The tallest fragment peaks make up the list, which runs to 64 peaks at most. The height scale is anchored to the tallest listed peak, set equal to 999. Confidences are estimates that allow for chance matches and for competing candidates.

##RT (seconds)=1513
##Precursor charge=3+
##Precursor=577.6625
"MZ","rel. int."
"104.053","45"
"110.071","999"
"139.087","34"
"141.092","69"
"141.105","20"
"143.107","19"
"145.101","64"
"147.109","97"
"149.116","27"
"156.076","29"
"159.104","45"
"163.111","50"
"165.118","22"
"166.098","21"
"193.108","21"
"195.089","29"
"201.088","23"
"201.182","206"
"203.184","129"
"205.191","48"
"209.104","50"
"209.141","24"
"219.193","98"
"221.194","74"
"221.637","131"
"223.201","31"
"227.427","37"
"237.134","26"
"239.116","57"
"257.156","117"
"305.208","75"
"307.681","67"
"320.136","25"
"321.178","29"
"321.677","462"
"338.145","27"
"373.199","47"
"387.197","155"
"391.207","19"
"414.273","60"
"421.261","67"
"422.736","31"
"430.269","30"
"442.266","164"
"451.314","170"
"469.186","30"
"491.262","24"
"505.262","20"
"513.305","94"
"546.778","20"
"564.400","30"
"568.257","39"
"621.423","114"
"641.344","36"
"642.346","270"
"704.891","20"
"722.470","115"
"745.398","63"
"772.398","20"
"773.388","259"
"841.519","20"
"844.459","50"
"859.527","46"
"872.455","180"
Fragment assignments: y1 at 451.314 | y2 at 564.400 | y3 at 621.423 | y4 at 722.470 | y5 at 859.527 | y5++ at 430.269 | b1 at 442.266 | b1++ at 221.637 | b2 at 513.305 | b2++ at 257.156 | b3 at 642.346 | b3++ at 321.677 | b4 at 773.388 | b4++ at 387.197 | b5 at 872.455 | b6++ at 505.262 | y5-H2O at 841.519 | y5-H2O++ at 421.261 | b7-H2O++ at 546.778 | a1 at 414.273 | a5 at 844.459 | internal AE at 201.088 | internal VH-CO at 209.141 | internal VH at 237.134 | immonium M at 104.053 | immonium H at 110.071 | cleaved tag at 305.208
Candidates: {"[iTRAQ8plex]-HAEMVHTGLK[iTRAQ8plex]": "99%"}
Modified residues: an iTRAQ 8-plex tag on the N-terminus and an iTRAQ 8-plex tag on K10
Matched intensity: 68%
Bonds covered: 9 of 9
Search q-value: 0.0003
From protein: Adenylyl cyclase-associated protein (CAP1, A0A452FHV8)
Location: 72-81
Observed mass: 1729.966 Da
Order taken from the database: none

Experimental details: The sample originates from Capra hircus. Recorded for this sample: strain: Anhui white goat; material: ovary; itraq mix: prepubertal and pubertal ovaries. Protease: trypsin. Mass spectrometer used: Q Exactive HF.